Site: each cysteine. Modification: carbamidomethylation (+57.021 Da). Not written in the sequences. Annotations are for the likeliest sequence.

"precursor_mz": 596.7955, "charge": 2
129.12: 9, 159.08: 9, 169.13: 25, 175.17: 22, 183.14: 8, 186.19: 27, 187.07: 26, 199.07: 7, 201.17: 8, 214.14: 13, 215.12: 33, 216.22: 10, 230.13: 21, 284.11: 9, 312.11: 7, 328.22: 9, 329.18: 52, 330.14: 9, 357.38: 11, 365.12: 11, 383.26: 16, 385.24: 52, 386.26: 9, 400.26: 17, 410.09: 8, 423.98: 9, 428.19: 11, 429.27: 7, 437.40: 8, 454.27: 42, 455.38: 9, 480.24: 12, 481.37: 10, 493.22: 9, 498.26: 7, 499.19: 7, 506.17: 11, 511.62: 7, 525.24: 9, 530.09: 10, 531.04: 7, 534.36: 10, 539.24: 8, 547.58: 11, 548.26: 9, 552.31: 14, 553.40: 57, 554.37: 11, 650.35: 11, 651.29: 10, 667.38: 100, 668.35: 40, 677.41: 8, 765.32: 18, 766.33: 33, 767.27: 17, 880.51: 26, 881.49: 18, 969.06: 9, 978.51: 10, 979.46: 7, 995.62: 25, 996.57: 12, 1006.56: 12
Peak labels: 175.17 [y(1) +R], 385.24 [y(3) +PL], 552.31 [y(4) +S[+79.9663]], 765.32 [y(6) +NV], 383.26 [y(6)++], 978.51 [y(8) +NV], 215.12 [b(2) +VD], 329.18 [b(3) +N], 428.19 [b(4) +V], 454.27 [y(4)-H3PO4], 553.40 [y(5)-H3PO4], 667.38 [y(6)-H3PO4], 880.51 [y(8)-H3PO4], 995.62 [y(9)-H3PO4], 498.26 [y(9)-H3PO4++], 312.11 [b(3)-NH3], 410.09 [b(4)-H2O], 525.24 [b(5)-NH3], 400.26 [a(4)], 386.26 [y(3) iso1], 455.38 [y(4)-H3PO4 iso1], 554.37 [y(5)-H3PO4 iso1], 668.35 [y(6)-H3PO4 iso1], 881.49 [y(8)-H3PO4 iso1], 979.46 [y(8) iso1], 996.57 [y(9)-H3PO4 iso1]
Peptide: VDNVNVS[+79.9663]PLR
Confidence: 0.99
Modified residues: phosphorylation on S7
Calculated mass: 1191.5649 Da
Intensity explained: 59%
Backbone bonds with an ion: 6 of 9
Species: Saccharomyces cerevisiae
Precursor neutral mass: 1191.576 Da
Stretches of unproven order: V1-D2, N5-V6, P8-L9

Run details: The sample analysed here came from Saccharomyces cerevisiae. The protease used was trypsin. Instrument | Orbitrap Fusion Lumos. The fragment scans are low resolution (about ±0.5 m/z).